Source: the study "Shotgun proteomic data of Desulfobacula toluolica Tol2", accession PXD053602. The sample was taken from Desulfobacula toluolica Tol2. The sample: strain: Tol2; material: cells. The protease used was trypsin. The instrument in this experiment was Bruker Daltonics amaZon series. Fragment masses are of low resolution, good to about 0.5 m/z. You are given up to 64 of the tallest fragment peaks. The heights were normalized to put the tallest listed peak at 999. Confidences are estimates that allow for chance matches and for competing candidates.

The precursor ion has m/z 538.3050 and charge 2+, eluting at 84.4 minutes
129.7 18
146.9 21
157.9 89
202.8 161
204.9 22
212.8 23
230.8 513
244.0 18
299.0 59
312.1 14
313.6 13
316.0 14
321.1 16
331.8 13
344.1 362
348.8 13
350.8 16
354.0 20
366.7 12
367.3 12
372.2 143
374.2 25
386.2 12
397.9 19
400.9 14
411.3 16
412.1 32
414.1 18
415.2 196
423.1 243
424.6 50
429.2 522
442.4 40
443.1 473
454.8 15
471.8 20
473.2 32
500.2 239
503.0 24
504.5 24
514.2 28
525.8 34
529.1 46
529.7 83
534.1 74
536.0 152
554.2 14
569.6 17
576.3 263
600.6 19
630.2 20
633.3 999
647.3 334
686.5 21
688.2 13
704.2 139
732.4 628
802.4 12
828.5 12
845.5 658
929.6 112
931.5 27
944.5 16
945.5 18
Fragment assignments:
ion	m/z
y6	633.3
y8	845.5
y7	732.4
y4	429.2
b4	443.1
b3	344.1
b6	647.3
y5	576.3
y8++	423.1
b5	500.2
a4	415.2
y3	372.2
b7	704.2
b9	929.6
y4-NH3	412.1
y9++	473.2
y1	146.9
Best match: MVIVGFGPQK (prob. 99%)
PTMs: none | Explained intensity: 74% | Backbone bonds with an ion: 8 of 9 | Neutral mass: 1074.595 Da | Order not shown by the fragments: P8-Q9